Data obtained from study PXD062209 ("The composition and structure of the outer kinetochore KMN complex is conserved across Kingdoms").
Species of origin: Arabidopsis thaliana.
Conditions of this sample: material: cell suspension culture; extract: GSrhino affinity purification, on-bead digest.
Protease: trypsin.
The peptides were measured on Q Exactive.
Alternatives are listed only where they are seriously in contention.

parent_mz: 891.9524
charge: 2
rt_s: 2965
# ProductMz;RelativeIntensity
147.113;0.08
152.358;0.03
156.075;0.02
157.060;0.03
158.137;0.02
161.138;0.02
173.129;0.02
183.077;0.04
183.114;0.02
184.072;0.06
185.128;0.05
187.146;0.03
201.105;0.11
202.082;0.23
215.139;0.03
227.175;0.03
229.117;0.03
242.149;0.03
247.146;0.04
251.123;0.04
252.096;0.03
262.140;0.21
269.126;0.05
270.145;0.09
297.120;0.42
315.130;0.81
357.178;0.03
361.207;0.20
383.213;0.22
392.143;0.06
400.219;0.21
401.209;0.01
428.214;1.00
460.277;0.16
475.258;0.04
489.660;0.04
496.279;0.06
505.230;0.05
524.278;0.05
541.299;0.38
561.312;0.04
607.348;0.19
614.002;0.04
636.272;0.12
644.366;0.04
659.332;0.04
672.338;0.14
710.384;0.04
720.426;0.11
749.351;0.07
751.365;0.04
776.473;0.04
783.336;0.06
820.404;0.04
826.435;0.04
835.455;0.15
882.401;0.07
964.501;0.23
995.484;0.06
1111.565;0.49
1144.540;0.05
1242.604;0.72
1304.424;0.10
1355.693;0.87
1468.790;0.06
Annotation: y1 +K at 147.113, y2 +D at 262.140, y3 +V at 361.207, y4 +V at 460.277, y5 +F at 607.348, y6 +I at 720.426, y7 +D at 835.455, y8 +E at 964.501, y9 +F at 1111.565, y10 +M at 1242.604, y11 +I at 1355.693, y12 +I at 1468.790, b3 +[Acetyl]-ASN at 315.130, b4 +I at 428.214, b5 +I at 541.299, b6 +M at 672.338, b2-H2O at 183.077, b3-H2O at 297.120, b5-NH3 at 524.278, a4 at 400.219, SN-H2O internal at 184.072, SN internal at 202.082, II internal at 227.175, DI internal at 229.117, FV internal at 247.146, FED internal at 392.143, DIFV internal at 475.258, FEDI internal at 505.230
Candidates, best first: {"[Acetyl]-ASNIIMFEDIFVVDK": "99%"}
Mods: acetylation on the N-terminus | Chemical formula: C82H127N17O25S | Calculated mass: 1781.8910 Da | Precursor mass error: -0.4 ppm | Matched intensity: 79% | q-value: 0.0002 | Species: Arabidopsis thaliana